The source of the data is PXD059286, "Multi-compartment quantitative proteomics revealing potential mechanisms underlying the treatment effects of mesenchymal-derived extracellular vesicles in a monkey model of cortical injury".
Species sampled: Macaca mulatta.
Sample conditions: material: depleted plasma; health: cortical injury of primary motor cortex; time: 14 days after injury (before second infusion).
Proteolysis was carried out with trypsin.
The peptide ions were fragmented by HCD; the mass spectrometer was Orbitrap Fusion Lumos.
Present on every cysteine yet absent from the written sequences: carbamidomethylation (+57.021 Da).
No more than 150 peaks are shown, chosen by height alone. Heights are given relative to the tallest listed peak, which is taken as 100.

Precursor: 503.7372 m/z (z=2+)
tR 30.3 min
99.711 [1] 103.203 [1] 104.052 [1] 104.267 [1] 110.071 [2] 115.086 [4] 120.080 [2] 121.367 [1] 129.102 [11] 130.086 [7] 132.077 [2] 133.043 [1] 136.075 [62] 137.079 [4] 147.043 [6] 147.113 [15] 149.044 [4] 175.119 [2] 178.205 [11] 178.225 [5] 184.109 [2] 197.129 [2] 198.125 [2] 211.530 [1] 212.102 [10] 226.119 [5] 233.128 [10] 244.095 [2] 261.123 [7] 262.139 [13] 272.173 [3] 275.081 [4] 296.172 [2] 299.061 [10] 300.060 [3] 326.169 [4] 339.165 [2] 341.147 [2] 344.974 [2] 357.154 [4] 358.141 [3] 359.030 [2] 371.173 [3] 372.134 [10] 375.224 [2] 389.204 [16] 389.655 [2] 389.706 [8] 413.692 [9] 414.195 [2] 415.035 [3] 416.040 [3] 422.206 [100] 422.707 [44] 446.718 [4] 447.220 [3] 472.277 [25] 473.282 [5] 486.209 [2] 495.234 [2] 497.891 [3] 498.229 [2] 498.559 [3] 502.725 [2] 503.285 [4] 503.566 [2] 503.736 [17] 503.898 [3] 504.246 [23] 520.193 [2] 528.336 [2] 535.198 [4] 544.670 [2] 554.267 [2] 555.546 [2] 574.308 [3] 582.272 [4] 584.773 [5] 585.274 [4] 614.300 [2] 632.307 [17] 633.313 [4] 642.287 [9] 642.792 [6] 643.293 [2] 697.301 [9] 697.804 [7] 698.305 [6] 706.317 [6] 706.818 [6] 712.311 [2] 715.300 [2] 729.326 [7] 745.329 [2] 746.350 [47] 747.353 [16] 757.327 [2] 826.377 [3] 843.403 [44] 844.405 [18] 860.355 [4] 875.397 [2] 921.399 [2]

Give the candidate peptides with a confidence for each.
YPNCPLDK
How sure: secure

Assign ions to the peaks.
y7^2 (422.206) | immonium Y (136.075) | y6 (746.350) | y7^2 M+1 (422.707) | y7 (843.403) | y4 (472.277) | y7 M+1 (844.405) | y5 (632.307) | precursor^2 (503.736) | y6 M+1 (747.353) | y1 (147.113) | y2 (262.139) | y1-18 (129.102) | a2 (233.128) | int(PNC) (372.134) | int(PN) (212.102) | y7-17^2 (413.692) | int(PNCPLD) (697.301) | b2 (261.123) | y1-17 (130.086) | y6-17 (729.326) | int(PNCPLD) M+1 (698.305) | y4 M+1 (473.282) | b7 (860.355) | int(PNCPL) (582.272) | b4 (535.198) | y5 M+1 (633.313) | int(PLD) (326.169) | immonium Y M+1 (137.079) | b3-18 (357.154) | int(NC) (275.081) | y7-17 (826.377) | int(CPL) (371.173) | b3-17 (358.141) | y7-17^2 M+1 (414.195) | b6 (745.329) | y5-18 (614.300) | y3 (375.224) | int(PN-28) (184.109) | immonium C(cam) (133.043)

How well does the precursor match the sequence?
A theoretical m/z of 503.7368 puts the error at +0.9 ppm.

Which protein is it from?
Serpin domain-containing protein (EGK_18506, A0A5K1UMZ5), residues 49 to 56 (other genes whose proteins hold it: 1).

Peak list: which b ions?
b2, b4, b6 and b7.

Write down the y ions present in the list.
y1, y2, y3, y4, y5, y6 and y7.